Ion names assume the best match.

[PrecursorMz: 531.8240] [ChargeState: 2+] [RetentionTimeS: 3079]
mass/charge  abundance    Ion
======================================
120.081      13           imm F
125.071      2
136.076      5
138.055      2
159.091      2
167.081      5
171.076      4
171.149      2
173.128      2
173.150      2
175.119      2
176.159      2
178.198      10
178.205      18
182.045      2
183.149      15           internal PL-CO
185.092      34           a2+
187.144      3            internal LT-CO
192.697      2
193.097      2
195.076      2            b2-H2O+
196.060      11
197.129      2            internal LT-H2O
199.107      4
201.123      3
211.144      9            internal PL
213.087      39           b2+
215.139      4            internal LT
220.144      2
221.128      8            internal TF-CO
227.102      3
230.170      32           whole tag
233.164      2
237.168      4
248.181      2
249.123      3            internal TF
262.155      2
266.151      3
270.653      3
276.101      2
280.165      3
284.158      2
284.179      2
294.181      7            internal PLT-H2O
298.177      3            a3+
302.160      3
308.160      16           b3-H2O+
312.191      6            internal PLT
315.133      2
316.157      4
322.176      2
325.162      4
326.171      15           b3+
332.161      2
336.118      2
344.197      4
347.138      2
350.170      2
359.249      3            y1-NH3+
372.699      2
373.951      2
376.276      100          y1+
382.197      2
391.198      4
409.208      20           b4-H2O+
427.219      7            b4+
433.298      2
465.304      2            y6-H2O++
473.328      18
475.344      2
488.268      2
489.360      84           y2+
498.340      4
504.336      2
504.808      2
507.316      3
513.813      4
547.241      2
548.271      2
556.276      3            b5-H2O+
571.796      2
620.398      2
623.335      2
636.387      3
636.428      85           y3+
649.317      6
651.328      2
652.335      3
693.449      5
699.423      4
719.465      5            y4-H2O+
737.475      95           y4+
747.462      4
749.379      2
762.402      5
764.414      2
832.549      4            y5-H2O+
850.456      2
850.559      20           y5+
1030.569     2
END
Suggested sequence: DPLTFLK(+229.16), probability 98%
Mods: a TMT 6/10/11-plex tag on K7
Error: +1.0 ppm
Matched intensity: 73%
Cleavages seen: 5 of 6
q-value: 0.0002
From protein: Cytochrome P450 7B1 (Cyp7b1, Q60991)
Residues: 63-69
Organism: Mus musculus
Observed mass: 1061.633 Da
Residues whose order the peaks leave open: D1-P2

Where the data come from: The analysed material came from Mus musculus. Sample details: run type: fraction series; material: liver; genotype: Hlcs floxed; time: 24 h fasted; tmt mix: eGFP-injected control and iCre-injected Hlcs liver knockout; fraction: 2. Protease for the digest: trypsin. The measurements used Orbitrap Fusion Lumos as the mass spectrometer and HCD for fragmentation.